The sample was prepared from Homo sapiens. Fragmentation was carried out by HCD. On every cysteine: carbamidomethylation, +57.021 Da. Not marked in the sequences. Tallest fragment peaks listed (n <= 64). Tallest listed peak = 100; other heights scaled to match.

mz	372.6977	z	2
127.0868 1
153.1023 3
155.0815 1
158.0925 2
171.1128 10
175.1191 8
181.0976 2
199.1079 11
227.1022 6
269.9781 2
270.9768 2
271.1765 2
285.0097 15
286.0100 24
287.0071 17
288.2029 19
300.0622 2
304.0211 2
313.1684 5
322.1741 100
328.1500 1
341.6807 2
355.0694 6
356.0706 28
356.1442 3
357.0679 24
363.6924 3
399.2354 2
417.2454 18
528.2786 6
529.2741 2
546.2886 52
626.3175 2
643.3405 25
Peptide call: TPEELR
Confidence: uncertain
Competing matches: TPEEIR (uncertain)
The sequence fits with Ile and with Leu.
Neutral mass: 743.381 Da
Matched peaks for the leading candidate: 175.1191 [y1], 288.2029 [y2], 417.2454 [y3], 546.2886 [y4], 643.3405 [y5], 322.1741 [y5^2], 199.1079 [b2], 328.1500 [b3], 158.0925 [y1-NH3], 271.1765 [y2-NH3], 399.2354 [y3-H2O], 528.2786 [y4-H2O], 626.3175 [y5-NH3], 313.1684 [y5-H2O^2], 181.0976 [b2-H2O], 171.1128 [a2], 363.6924 [precursor-H2O^2], 227.1022 [int(PE)], 356.1442 [int(PEE)]